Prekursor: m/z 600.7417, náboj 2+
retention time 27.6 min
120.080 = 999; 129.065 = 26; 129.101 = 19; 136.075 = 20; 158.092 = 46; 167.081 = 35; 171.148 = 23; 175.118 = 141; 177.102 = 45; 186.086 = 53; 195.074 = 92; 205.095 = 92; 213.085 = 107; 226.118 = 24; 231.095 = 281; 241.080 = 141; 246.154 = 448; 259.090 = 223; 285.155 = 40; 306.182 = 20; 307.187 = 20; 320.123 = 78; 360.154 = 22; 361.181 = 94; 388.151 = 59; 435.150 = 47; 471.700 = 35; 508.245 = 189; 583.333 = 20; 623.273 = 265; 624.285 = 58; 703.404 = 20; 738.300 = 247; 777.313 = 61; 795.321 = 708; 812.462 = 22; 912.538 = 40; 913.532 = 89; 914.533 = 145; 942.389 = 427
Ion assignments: 175.12 -> y1 +R; 246.15 -> y2 +A; 361.18 -> y3 +D; 508.25 -> y4 +F; 623.27 -> y5 +D; 738.30 -> y6 +D; 795.32 -> y7 +G; 942.39 -> y8 +F; 471.70 -> y8²⁺; 259.09 -> b2 +EE; 158.09 -> y1-NH3; 777.31 -> y7-H2O; 241.08 -> b2-H2O; 388.15 -> b3-H2O; 231.10 -> a2; 177.10 -> internal-FG-CO; 205.10 -> internal-FG; 320.12 -> internal-FGD; 435.15 -> internal-FGDD; 120.08 -> immonium F
Best match: EEFGDDFDAR
Probability correct: 0.99
Calculated monoisotopic mass: 1199.4731 Da | Precursor mass error: -3.5 ppm | Intensity explained: 84% | Cleavages seen: 8 of 9 | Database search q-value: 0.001 | Precursor neutral mass: 1199.469 Da | Cleavage: one end was not made by the enzyme | Order not fixed by the main ion series: none

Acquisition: The protein sample was treated with trypsin for digestion. Spectra were acquired by HCD fragmentation; the instrument was Orbitrap Exploris 480.